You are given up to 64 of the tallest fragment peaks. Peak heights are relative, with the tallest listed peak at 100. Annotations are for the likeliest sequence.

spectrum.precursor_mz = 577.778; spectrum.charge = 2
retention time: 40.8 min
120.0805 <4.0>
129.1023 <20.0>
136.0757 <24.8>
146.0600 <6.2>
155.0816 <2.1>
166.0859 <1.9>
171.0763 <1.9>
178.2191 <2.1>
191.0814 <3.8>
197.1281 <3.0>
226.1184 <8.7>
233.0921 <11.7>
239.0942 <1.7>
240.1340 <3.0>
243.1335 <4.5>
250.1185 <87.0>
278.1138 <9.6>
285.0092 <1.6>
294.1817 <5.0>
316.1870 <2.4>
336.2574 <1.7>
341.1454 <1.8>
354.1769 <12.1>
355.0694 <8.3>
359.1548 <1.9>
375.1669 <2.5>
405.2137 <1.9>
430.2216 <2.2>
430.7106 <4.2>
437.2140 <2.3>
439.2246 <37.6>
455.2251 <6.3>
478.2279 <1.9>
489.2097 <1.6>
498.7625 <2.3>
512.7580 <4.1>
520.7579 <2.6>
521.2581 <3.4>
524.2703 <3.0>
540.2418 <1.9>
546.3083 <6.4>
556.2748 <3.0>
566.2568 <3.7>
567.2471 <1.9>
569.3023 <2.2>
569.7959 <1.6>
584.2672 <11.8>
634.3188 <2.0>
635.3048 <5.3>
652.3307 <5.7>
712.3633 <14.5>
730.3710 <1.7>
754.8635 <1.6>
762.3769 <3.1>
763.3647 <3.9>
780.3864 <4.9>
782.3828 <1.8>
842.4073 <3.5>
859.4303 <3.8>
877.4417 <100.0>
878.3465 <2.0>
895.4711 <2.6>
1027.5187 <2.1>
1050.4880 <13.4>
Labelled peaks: 120.0805 Imm-F, 136.0757 Imm-Y, 166.0859 y1, 226.1184 int(PQ), 250.1185 a2, 278.1138 b2, 294.1817 y2, 341.1454 int(QTE-H2O), 354.1769 int(PQQ), 359.1548 int(QTE), 375.1669 b3, 405.2137 y3-H2O, 430.2216 y7-H2O++, 430.7106 y7-NH3++, 439.2246 y7++, 455.2251 int(PQQT), 520.7579 y8++, 524.2703 y4, 584.2672 int(PQQTE), 634.3188 y5-H2O, 635.3048 y5-NH3, 652.3307 y5, 712.3633 int(PQQTEK), 762.3769 y6-H2O, 763.3647 y6-NH3, 780.3864 y6, 859.4303 y7-H2O, 877.4417 y7
Possible identities:
#1 NYPQQTEKF 0.99
Elemental formula: C52H75N13O17; Theoretical neutral mass: 1153.5404 Da; Intensity explained: 73%; Cleavages seen: 7 of 8; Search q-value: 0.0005; From protein: Nuclear receptor subfamily 5 group A member 2 (NR5A2, O00482); Precursor neutral mass: 1153.541 Da; Order not fixed by the main ion series: T6-E7

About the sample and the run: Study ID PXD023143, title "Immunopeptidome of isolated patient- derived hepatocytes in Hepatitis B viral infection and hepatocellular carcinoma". The sample comes from Homo sapiens. The samples were not digested with a protease. These are HCD spectra acquired on Orbitrap Fusion Lumos.